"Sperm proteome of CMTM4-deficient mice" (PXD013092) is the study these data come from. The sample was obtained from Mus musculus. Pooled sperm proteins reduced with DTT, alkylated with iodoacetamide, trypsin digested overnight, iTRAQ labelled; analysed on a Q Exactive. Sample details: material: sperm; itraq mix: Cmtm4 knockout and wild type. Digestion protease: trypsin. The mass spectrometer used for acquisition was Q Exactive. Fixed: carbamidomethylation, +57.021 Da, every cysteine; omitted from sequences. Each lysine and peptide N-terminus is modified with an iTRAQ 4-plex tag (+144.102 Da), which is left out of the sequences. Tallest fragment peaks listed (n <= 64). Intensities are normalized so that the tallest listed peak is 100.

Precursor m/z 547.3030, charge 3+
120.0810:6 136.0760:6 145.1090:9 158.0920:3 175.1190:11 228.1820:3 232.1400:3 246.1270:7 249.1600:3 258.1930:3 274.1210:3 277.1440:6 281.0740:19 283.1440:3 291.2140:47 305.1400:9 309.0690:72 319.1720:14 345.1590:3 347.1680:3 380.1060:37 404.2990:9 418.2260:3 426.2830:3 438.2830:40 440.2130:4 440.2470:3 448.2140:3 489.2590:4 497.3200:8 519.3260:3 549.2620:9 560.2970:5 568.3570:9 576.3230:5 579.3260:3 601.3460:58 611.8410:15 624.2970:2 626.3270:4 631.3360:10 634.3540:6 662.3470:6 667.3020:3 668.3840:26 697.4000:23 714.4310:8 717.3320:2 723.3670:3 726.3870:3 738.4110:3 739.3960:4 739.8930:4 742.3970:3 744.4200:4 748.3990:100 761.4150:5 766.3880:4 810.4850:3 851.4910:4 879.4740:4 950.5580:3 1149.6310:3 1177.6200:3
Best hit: no reliable match
Precursor neutral mass: 1638.887 Da